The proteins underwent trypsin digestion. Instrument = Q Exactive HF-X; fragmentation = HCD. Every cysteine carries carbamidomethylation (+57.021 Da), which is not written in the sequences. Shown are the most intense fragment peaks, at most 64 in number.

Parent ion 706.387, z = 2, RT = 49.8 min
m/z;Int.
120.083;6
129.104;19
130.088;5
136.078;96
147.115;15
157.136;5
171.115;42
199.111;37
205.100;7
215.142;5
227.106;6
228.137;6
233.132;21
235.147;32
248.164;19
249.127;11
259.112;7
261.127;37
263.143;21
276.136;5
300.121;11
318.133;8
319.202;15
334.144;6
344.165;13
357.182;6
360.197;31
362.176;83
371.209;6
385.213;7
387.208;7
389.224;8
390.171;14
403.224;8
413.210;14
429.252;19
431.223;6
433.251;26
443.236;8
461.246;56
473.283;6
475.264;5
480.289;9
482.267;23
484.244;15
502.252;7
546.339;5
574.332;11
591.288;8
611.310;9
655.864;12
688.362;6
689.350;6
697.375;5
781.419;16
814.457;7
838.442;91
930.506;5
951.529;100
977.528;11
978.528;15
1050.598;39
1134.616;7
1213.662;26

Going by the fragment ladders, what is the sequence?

The neutral mass is 1410.759 Da for the 2+ precursor at m/z 706.387.

y series, C-terminal end first, starting from the mass of water plus a proton (19.018):
y1 147.115: +128.097 = K
y2 248.164: +101.049 = T
y3 319.202: +71.038 = A
y4 482.267: +163.065 = Y
y5 611.310: +129.043 = E
y7 781.419: +170.109 = maybe A + V, or G + L/I; order not shown
y8 838.442: +57.023 = G
y9 951.529: +113.087 = L/I
y10 1050.598: +99.069 = V
y11 1213.662: +163.064 = Y
Subtracting the last y ion from MH+: 198.10 = maybe P + T; order not shown

b series, read from the N-terminus, beginning at a proton (1.007):
b2 199.111: +198.104 = maybe P + T; order not shown
b3 362.176: +163.065 = Y
b4 461.246: +99.070 = V
b5 574.332: +113.086 = L/I
b(n) 930.506: +356.174 = a stretch of undetermined residues

These steps get as far as [198.104]YVLG[170.109]EYATK, leaving the gaps open. L is written for L/I.

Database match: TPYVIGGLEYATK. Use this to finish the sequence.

Gap 198.104 -> TP (198.100)
Gap 170.109 -> GL (170.106)
The whole peptide comes to 1410.739 Da, against 1410.759 measured.

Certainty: very strong
Ions assigned: 129.104 (y_1-H2O) | 130.088 (y_1-NH3) | 136.078 (imm Y) | 147.115 (y_1) | 171.115 (a_2) | 199.111 (b_2) | 228.137 (internal IGG) | 233.132 (internal PY-CO) | 235.147 (internal YV-CO) | 248.164 (y_2) | 261.127 (internal PY) | 263.143 (internal YV) | 319.202 (y_3) | 344.165 (b_3-H2O) | 357.182 (internal GGLE) | 360.197 (internal PYV) | 362.176 (b_3) | 433.251 (a_4) | 443.236 (b_4-H2O) | 461.246 (b_4) | 473.283 (internal PYVI) | 482.267 (y_4) | 546.339 (a_5) | 574.332 (b_5) | 611.310 (y_5) | 655.864 (y_12++) | 697.375 (precursor-H2O++) | 781.419 (y_7) | 838.442 (y_8) | 930.506 (b_9) | 951.529 (y_9) | 1050.598 (y_10) | 1213.662 (y_11)